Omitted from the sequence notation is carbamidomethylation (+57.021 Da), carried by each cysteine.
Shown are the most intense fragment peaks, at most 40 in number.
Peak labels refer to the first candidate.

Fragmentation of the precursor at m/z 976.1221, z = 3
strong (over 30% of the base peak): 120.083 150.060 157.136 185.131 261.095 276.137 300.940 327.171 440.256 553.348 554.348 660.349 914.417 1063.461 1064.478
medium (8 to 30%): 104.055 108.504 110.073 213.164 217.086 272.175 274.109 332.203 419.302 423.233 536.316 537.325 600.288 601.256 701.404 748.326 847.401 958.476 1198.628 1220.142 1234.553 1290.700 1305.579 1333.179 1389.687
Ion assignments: y1 (150.060), y5 (601.256), y6 (748.326), y7 (847.401), y9 (1063.461), b2 (185.131), b3 (332.203), b11 (1290.700), y2-H2O (261.095), a2 (157.136), imm. M (104.055), imm. H (110.073), imm. F (120.083)
Peptide: ALFQTMLDKLEEDDDVSEVFHNAEM (60%)

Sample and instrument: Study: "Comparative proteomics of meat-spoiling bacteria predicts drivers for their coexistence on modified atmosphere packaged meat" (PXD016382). The sample: material: bacterial cells; medium: meat simulation medium; time: exponential growth phase. Protease for the digest: trypsin. Fragment spectra were generated by HCD and measured on Q Exactive HF-X.